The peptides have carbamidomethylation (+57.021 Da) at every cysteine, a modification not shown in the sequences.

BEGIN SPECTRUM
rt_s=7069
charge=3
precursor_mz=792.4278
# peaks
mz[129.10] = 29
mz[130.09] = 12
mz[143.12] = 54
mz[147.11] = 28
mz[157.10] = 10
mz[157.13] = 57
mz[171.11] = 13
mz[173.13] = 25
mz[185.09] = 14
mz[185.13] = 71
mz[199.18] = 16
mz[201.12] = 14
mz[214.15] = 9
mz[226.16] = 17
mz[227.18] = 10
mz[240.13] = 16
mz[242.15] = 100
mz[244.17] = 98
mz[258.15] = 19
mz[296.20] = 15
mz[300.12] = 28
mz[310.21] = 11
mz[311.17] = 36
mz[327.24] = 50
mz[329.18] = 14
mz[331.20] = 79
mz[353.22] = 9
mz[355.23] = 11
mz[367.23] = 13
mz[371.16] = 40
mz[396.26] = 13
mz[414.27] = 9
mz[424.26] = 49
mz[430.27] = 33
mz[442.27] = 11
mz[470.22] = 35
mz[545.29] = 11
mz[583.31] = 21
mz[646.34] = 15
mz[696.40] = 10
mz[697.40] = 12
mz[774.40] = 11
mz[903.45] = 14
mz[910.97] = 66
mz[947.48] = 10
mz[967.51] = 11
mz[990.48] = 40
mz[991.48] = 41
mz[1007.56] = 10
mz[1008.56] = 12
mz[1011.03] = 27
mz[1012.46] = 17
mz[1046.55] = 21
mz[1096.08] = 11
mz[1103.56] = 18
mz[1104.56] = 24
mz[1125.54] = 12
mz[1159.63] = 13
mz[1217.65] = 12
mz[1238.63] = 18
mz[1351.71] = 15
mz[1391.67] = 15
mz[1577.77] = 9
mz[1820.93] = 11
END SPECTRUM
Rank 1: LAGISIPSDAVILLSEQTDVSPK and a sodium ion in place of a proton (+21.982 Da), position not fixed by the fragments - high, 90%
Explained peaks: 242.15 is b3, 244.17 is y2, 331.20 is y3, 185.13 is b2, 910.97 is y17++, 157.13 is a2, 143.12 is int(GI-CO), 327.24 is a4, 424.26 is b5-H2O, 991.48 is y9 iso1, 990.48 is y9, 430.27 is y4, 129.10 is y1-H2O, 147.11 is y1, 1011.03 is y19++, 173.13 is int(IS-CO), 1104.56 is y10 iso1, 1046.55 is b11, 258.15 is int(GIS), 1103.56 is y10, 226.16 is y2-H2O, 240.13 is int(GIS-H2O), 199.18 is int(IL-CO), 646.34 is y6, 185.09 is int(PS), 201.12 is int(IS), 903.45 is y8, 329.18 is int(AGIS), 1159.63 is b12, 171.11 is int(GI), 130.09 is y1-NH3, 774.40 is y7, 967.51 is y18++, 442.27 is b5, 355.23 is b4, 1096.08 is y21++, 545.29 is y5, 1820.93 is y17, 157.10 is y3-H2O++, 227.18 is int(IL), 947.48 is b10, 414.27 is a5, 214.15 is a3

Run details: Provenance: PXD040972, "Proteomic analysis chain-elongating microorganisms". Experimental condition: organism: Clostridium kluyveri-dominated enrichment culture; material: cell pellet; medium: mineral medium. Digestion of the proteins employed trypsin. Spectra were recorded on Q Exactive using HCD fragmentation.